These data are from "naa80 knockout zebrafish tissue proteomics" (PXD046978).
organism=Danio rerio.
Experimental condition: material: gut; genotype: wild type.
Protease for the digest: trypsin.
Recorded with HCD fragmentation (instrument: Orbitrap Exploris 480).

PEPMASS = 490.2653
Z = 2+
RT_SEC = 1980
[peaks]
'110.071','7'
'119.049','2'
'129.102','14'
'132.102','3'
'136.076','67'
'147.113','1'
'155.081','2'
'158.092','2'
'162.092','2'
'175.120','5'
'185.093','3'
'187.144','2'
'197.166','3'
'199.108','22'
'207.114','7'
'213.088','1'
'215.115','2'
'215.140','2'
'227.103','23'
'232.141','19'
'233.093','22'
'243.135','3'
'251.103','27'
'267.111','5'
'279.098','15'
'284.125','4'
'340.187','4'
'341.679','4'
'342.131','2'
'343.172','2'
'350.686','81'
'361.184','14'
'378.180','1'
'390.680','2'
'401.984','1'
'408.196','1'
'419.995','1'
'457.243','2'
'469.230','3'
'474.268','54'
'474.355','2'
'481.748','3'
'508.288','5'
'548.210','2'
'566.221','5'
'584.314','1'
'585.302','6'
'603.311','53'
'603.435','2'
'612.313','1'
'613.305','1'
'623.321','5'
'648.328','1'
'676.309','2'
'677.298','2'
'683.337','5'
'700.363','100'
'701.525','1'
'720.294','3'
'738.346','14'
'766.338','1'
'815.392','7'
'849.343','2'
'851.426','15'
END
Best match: KTFEELGR [0.90]; or KTFELEGR [0.10]
The order of two neighbouring residues is in doubt.
Modified residues: none; Calculated mass: 978.5134 Da; Error: +2.7 ppm; Explained intensity: 24%; Bond coverage: 5 of 7; Measured neutral mass: 978.516 Da; Peptide ends: one end was not made by the enzyme; Residues whose order the peaks leave open: T2-F3, E5-L6
Annotated peaks for the first candidate: 158.092: y1-NH3, 175.120: y1, 215.115: y2-NH3, 232.141: y2, 457.243: y4-NH3, 474.268: y4, 481.748: p-NH3^2, 585.302: y5-H2O, 603.311: y5, 851.426: y7